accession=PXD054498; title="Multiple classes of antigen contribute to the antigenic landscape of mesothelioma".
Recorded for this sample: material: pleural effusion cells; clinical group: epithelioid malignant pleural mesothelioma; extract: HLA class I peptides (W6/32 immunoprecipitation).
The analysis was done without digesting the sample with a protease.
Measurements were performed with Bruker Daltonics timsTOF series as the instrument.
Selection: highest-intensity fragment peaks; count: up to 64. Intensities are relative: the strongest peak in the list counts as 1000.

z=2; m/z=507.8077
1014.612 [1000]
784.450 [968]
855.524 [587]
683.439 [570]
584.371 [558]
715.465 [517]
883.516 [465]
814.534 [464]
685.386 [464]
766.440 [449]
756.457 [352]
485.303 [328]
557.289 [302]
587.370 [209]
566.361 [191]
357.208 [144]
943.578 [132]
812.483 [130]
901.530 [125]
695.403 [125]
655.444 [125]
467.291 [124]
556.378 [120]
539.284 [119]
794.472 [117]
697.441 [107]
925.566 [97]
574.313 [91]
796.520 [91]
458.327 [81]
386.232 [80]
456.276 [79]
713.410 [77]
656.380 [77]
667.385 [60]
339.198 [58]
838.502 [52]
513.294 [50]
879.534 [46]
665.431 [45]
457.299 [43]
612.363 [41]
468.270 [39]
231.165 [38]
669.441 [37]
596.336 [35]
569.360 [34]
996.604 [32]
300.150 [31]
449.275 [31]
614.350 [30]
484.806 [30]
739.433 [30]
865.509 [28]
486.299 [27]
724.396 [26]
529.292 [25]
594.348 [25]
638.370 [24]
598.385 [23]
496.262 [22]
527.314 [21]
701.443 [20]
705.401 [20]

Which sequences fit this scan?
AEVKEKVVL (confidence 99%)

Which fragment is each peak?
- y2, 231.165
- b3, 300.150
- internal EVK-H2O, 339.198
- internal EVK, 357.208
- internal KEK, 386.232
- internal EKVV, 456.276
- y4, 458.327
- internal VKEK, 485.303
- internal VKEK isotope, 486.299
- a5, 529.292
- b5-H2O, 539.284
- b5, 557.289
- y5-H2O, 569.360
- y5, 587.370
- b6, 685.386
- y6, 715.465
- a7, 756.457
- b7-H2O, 766.440
- b7, 784.450
- y7-H2O, 796.520
- y7, 814.534
- a8, 855.524
- b8-H2O, 865.509
- b8, 883.516
- y8-H2O, 925.566
- y8, 943.578
- precursor, 1014.612

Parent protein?
Periplakin (PPL, O60437), residues 1493 to 1501.

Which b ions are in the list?
b3, b5, b6, b7 and b8.

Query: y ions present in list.
y2, y4, y5, y6, y7 and y8.